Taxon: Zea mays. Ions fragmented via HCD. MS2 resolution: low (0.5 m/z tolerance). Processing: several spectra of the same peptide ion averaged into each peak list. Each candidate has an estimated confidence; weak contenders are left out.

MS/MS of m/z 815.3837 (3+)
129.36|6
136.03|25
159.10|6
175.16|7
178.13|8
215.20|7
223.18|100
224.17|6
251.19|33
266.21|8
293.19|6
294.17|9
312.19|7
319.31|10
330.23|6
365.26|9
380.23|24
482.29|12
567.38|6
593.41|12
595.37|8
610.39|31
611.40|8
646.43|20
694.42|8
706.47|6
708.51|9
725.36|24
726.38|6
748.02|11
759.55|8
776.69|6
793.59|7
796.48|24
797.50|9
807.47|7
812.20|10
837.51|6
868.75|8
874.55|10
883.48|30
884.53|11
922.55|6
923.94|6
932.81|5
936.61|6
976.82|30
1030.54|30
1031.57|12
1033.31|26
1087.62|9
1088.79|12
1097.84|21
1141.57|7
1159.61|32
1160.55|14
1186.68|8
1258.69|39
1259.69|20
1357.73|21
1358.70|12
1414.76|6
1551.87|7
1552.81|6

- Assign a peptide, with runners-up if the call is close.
  SYELSEIAGHVVEFSADQYGSR
Confidence in the match: confident, 99%
Not ruled out: nothing close

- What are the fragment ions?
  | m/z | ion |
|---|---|
| 136.03 | immonium Y |
| 175.16 | y(1) |
| 223.18 | a(2) |
| 251.19 | b(2) |
| 319.31 | y(3) |
| 380.23 | b(3) |
| 482.29 | y(4) |
| 610.39 | y(5) |
| 611.40 | y(5) isotope |
| 725.36 | y(6) |
| 726.38 | y(6) isotope |
| 748.02 | y(13)++ |
| 776.69 | y(14)++ |
| 796.48 | y(7) |
| 797.50 | y(7) isotope |
| 812.20 | y(15)++ |
| 868.75 | y(16)++ |
| 883.48 | y(8) |
| 884.53 | y(8) isotope |
| 922.55 | a(9) |
| 923.94 | y(17)-H2O++ |
| 976.82 | y(18)++ |
| 1030.54 | y(9) |
| 1031.57 | y(9) isotope |
| 1033.31 | y(19)++ |
| 1087.62 | b(10) |
| 1088.79 | y(20)-H2O++ |
| 1097.84 | y(20)++ |
| 1141.57 | y(10)-H2O |
| 1159.61 | y(10) |
| 1160.55 | y(10) isotope |
| 1186.68 | b(11) |
| 1258.69 | y(11) |
| 1259.69 | y(11) isotope |
| 1357.73 | y(12) |
| 1358.70 | y(12) isotope |
| 1414.76 | b(13) |
| 1551.87 | y(14) |
| 1552.81 | y(14) isotope |